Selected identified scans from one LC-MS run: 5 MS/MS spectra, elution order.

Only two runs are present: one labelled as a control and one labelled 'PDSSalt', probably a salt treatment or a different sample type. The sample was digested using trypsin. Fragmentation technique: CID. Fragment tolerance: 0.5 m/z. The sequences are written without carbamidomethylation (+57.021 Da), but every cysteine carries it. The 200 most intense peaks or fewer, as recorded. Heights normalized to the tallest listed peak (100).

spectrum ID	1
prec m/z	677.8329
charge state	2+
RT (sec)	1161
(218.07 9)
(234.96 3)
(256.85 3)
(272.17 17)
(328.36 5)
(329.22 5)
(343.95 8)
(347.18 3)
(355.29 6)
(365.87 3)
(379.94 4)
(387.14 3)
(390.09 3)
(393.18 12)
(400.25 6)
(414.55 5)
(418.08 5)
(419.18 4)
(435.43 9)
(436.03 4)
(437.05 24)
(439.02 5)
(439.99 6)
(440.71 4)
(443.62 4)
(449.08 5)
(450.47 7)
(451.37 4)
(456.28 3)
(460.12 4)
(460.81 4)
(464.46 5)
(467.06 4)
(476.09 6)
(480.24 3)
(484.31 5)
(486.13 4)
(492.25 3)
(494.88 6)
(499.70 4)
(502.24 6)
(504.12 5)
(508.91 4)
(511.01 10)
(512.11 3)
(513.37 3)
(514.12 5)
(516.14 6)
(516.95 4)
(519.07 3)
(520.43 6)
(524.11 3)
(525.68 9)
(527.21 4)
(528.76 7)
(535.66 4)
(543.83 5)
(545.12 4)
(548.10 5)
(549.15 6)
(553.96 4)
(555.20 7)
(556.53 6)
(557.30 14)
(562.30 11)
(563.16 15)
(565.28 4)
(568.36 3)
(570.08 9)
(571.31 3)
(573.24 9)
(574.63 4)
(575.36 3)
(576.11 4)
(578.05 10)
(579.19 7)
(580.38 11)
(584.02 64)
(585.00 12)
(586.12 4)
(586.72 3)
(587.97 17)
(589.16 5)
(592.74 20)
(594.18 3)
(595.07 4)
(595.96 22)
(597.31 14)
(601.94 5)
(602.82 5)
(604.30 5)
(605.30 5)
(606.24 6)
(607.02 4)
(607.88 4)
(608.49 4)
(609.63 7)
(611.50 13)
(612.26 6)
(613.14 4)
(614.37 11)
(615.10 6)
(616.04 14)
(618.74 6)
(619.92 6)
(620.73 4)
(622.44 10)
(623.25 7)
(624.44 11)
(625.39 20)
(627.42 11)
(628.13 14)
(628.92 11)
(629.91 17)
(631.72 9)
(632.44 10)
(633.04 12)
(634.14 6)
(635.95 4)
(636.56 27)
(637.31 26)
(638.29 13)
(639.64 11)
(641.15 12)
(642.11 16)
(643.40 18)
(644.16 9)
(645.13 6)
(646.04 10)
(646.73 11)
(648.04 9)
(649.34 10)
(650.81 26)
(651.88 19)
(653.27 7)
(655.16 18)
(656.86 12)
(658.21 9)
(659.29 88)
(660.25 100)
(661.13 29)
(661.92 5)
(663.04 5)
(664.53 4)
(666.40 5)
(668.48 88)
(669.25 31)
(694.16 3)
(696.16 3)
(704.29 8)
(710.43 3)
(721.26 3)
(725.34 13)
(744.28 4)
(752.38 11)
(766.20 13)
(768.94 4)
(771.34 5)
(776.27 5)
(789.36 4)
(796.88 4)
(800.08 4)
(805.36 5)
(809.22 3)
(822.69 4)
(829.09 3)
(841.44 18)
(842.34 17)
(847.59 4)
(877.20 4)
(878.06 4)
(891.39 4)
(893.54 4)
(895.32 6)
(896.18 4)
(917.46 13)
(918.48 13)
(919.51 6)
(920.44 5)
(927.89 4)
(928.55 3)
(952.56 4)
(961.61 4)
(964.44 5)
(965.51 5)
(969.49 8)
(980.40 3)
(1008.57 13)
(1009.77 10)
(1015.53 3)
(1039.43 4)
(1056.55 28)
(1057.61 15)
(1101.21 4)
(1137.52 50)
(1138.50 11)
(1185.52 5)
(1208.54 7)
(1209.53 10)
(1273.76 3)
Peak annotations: {"218.07": "y2", "347.18": "y3", "841.44": "y7", "969.49": "y8", "1056.55": "y9", "649.34": "y11^2", "766.20": "b7", "1008.57": "b9", "1137.52": "b10", "1208.54": "b11", "584.02": "y10-H2O^2", "668.48": "precursor-H2O^2", "1057.61": "y9+i", "1138.50": "b10+i"}
Peptide: GIQSQHDEIEAK 0.99
Cleavages seen: 8 of 11; Neutral mass: 1353.651 Da

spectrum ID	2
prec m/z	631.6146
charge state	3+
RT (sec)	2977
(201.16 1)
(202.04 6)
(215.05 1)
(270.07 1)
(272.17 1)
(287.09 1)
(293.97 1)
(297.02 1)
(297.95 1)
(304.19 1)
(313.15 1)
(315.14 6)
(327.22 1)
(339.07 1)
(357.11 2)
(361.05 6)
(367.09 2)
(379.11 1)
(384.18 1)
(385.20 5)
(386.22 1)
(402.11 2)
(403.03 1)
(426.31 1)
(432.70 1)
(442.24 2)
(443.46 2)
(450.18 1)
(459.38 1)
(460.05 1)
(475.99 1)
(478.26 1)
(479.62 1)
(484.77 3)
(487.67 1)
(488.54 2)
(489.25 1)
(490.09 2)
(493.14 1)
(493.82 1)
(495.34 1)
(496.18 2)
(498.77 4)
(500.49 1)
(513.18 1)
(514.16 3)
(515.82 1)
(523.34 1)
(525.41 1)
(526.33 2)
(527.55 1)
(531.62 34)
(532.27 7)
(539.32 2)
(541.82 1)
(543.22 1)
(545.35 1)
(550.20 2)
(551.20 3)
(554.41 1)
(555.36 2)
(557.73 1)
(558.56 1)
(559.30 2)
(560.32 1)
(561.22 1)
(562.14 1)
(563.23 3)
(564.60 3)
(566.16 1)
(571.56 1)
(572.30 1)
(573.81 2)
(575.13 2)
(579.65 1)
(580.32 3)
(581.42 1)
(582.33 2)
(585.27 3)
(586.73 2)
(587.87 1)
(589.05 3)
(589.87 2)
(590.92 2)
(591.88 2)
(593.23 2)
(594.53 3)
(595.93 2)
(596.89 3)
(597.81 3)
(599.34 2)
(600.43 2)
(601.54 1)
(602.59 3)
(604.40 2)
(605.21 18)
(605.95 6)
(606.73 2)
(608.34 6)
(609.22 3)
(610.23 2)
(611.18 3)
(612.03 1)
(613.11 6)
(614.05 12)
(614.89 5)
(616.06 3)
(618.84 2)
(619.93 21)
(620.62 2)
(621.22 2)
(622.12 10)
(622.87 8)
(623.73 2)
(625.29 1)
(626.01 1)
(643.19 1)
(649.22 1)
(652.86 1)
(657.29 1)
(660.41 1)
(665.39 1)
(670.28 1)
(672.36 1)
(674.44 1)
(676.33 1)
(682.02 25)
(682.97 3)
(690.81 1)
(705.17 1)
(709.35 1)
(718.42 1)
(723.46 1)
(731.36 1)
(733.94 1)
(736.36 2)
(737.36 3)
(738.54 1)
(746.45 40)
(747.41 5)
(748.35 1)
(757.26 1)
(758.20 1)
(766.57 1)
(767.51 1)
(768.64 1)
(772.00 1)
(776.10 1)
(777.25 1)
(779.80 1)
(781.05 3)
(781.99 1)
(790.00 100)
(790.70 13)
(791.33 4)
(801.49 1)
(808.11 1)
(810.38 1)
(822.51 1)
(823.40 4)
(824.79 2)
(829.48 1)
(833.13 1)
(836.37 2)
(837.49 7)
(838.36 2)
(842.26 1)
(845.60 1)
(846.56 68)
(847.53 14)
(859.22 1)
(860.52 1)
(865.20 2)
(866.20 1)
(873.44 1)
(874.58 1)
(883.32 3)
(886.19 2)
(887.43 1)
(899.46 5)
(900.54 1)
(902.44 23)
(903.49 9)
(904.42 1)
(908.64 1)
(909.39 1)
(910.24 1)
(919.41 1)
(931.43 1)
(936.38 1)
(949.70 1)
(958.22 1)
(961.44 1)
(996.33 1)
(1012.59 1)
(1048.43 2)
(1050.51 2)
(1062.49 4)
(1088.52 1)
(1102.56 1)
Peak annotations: {"563.23": "y5", "608.34": "y11^2", "682.02": "y12^2", "746.45": "y13^2", "790.00": "y14^2", "846.56": "y15^2", "202.04": "b2", "315.14": "b3", "402.11": "b4", "514.16": "b5-NH3", "403.03": "b4+i"}
Peptide: SNLSEFDDVEGHPGFDK 0.99
Cleavages seen: 6 of 16; Neutral mass: 1891.822 Da

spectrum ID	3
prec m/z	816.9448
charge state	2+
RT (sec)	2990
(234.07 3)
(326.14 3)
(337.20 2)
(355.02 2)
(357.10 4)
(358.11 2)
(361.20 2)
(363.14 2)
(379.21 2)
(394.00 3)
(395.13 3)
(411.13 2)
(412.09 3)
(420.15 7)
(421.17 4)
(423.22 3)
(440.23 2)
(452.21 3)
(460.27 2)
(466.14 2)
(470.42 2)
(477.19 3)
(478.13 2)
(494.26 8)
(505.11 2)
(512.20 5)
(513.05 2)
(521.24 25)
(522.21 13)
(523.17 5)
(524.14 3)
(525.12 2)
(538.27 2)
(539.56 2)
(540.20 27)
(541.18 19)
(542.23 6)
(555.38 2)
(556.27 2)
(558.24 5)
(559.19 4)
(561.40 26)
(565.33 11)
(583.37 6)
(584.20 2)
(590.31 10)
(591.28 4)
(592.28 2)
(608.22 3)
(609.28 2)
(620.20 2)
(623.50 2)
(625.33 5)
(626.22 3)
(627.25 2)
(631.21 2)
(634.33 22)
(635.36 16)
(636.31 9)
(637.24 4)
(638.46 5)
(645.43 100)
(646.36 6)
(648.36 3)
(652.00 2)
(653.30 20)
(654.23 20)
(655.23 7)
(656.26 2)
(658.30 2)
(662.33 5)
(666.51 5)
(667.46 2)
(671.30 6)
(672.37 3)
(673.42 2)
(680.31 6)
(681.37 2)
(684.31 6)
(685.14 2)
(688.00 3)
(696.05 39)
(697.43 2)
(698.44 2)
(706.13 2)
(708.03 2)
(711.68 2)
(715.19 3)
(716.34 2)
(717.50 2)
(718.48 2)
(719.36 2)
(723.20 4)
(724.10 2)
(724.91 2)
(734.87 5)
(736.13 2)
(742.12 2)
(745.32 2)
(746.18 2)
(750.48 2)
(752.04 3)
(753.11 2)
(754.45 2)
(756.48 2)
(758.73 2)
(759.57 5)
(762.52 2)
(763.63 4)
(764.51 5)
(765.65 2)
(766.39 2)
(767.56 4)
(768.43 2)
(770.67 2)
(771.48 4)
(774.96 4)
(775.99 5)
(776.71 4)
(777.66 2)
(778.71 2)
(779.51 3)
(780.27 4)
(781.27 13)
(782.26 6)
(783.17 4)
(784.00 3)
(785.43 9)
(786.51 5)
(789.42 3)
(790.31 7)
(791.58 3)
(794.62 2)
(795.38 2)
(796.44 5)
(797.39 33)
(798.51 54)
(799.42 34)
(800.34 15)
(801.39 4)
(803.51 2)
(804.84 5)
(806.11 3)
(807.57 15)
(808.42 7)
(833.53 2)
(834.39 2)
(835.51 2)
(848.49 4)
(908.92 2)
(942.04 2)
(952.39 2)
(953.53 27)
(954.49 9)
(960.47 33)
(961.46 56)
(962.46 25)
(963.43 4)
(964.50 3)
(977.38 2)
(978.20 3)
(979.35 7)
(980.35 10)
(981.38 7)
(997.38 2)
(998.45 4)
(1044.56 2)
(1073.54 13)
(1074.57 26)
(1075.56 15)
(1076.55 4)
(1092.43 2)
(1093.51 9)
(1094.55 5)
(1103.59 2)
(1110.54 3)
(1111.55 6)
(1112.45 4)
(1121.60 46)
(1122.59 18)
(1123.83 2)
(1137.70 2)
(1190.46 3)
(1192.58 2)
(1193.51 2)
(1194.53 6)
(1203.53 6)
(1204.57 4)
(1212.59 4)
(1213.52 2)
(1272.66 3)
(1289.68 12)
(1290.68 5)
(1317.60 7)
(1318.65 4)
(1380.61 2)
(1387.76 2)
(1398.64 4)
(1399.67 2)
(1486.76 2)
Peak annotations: {"361.20": "y3", "785.43": "y7", "953.53": "y9", "1121.60": "y11", "561.40": "y11^2", "1192.58": "y12", "1289.68": "y13", "645.43": "y13^2", "696.05": "y14^2", "512.20": "b5", "680.31": "b7", "848.49": "b9", "1074.57": "b11", "1387.76": "b14", "1103.59": "y11-H2O", "326.14": "b3-H2O", "423.22": "b4-H2O", "494.26": "b5-H2O", "662.33": "b7-H2O", "513.05": "b5+i", "681.37": "b7+i", "786.51": "y7+i", "954.49": "y9+i", "1075.56": "b11+i", "1122.59": "y11+i", "1290.68": "y13+i"}
Peptide: EITPAPAPAPEVVDVK 0.90
Cleavages seen: 9 of 15; Neutral mass: 1631.875 Da

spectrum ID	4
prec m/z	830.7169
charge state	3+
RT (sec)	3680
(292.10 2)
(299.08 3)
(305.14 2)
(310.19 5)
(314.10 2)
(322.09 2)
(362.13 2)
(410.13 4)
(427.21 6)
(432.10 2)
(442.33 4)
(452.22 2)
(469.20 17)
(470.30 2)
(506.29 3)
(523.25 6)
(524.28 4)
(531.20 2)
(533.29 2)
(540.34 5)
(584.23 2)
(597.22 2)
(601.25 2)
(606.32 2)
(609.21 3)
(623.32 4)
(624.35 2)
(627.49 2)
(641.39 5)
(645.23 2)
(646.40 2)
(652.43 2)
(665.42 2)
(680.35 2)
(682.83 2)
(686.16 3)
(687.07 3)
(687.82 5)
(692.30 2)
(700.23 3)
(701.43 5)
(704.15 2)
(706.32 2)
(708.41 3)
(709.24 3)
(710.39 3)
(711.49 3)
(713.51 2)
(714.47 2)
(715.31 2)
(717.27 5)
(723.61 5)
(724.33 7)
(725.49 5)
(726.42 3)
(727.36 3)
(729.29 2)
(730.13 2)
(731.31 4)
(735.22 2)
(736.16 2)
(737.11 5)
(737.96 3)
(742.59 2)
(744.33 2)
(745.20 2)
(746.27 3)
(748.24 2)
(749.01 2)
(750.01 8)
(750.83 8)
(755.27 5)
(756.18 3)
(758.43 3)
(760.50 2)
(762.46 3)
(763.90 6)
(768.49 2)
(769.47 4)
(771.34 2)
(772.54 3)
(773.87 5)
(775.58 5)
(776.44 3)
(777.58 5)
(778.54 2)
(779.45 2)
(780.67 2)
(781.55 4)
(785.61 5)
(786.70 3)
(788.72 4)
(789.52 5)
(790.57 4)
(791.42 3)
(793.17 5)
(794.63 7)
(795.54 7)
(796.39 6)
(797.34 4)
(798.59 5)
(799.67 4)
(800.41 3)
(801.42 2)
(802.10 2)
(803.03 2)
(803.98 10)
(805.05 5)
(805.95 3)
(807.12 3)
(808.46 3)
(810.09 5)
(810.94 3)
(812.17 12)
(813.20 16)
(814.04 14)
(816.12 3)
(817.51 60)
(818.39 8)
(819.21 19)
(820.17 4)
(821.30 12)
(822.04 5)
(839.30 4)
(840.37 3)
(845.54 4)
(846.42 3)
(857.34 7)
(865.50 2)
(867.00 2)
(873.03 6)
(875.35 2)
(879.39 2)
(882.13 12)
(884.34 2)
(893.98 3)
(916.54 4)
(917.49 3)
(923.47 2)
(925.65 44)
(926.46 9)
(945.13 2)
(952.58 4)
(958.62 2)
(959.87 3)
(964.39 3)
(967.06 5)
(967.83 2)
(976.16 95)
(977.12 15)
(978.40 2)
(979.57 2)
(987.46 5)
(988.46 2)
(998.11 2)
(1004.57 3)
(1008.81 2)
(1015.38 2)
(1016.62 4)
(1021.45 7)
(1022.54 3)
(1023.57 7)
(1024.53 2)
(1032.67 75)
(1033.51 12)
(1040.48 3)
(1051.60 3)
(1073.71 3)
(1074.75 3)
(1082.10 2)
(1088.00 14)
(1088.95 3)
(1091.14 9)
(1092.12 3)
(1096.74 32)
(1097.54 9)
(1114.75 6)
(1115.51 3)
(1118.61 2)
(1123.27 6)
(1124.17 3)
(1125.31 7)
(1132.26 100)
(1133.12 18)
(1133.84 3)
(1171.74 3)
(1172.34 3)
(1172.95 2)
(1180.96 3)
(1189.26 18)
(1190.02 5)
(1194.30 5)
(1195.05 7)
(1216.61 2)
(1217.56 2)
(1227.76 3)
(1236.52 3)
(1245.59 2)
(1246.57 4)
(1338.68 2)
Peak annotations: {"310.19": "y2", "964.39": "y7", "1021.45": "y8", "817.51": "y13^2", "882.13": "y14^2", "925.65": "y15^2", "976.16": "y16^2", "1032.67": "y17^2", "1096.74": "y18^2", "1132.26": "y19^2", "1189.26": "y20^2", "299.08": "b3", "427.21": "b4", "540.34": "b5", "641.39": "b6", "857.34": "b8", "1091.14": "b19^2", "1022.54": "y8+i"}
Peptide: INAQLTSEPHYSQGMFNFDYK 0.99
Cleavages seen: 11 of 20; Neutral mass: 2489.129 Da

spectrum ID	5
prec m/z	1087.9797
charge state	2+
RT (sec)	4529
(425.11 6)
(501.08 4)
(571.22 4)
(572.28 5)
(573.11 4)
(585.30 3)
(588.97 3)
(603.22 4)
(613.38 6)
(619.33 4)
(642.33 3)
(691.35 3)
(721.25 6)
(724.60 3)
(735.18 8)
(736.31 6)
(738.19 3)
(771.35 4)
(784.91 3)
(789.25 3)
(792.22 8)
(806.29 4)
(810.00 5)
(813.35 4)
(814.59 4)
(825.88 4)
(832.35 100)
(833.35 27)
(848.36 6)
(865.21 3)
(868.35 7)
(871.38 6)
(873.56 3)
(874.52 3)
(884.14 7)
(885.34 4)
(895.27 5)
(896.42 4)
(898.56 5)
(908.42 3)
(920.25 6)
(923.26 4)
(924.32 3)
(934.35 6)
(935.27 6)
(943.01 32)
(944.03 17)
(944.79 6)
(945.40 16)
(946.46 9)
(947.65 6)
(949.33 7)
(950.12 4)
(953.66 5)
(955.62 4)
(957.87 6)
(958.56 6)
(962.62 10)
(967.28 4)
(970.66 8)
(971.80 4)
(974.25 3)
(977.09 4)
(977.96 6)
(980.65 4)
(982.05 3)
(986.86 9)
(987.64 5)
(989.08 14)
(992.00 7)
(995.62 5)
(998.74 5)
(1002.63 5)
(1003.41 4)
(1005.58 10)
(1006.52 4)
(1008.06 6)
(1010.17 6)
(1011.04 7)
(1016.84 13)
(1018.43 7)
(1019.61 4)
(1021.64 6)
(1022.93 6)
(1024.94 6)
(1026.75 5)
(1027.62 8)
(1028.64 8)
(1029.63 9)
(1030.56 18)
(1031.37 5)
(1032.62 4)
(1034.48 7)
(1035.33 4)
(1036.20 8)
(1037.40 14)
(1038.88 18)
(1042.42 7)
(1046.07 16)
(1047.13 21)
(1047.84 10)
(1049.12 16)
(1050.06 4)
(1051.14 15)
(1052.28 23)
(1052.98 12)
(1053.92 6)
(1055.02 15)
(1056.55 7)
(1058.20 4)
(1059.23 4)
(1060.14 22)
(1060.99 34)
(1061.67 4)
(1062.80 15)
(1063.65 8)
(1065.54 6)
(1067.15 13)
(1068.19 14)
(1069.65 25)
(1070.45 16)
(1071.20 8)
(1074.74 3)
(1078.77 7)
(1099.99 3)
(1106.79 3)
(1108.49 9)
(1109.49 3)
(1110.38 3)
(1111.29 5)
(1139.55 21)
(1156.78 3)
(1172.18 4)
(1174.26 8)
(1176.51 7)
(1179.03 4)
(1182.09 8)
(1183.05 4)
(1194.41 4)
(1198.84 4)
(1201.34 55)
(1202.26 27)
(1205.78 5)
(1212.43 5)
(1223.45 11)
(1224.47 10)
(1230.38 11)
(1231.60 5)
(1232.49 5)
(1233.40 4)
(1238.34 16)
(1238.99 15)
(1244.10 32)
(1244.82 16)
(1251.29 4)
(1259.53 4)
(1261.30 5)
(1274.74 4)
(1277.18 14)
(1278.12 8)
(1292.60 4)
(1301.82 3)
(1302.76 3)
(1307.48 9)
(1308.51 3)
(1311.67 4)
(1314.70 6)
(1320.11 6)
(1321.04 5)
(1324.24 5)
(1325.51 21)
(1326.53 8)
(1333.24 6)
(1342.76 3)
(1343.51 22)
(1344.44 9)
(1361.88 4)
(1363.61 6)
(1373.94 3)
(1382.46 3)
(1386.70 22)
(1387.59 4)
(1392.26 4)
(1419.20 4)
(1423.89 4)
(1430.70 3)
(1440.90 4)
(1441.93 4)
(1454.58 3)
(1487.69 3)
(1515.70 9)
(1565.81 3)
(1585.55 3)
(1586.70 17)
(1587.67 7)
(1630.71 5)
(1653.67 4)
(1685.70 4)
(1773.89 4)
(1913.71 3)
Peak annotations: {"425.11": "y3", "572.28": "y4", "832.35": "y6", "945.40": "y7", "1108.49": "y8", "1223.45": "y9", "1386.70": "y10", "1515.70": "y11", "1586.70": "y12", "1685.70": "y13", "789.25": "b8", "1230.38": "b11", "1343.51": "b12", "1913.71": "b16", "571.22": "b6-H2O", "642.33": "b7-H2O", "771.35": "b8-H2O", "934.35": "b9-H2O", "1212.43": "b11-H2O", "1325.51": "b12-H2O", "833.35": "y6+i", "946.46": "y7+i", "1109.49": "y8+i", "1224.47": "y9+i", "1326.53": "b12-H2O+i", "1344.44": "b12+i", "1387.59": "y10+i", "1587.67": "y12+i"}
Peptide: ESGESVAEYDYLPYFYSR 0.99
Cleavages seen: 11 of 17; Neutral mass: 2173.945 Da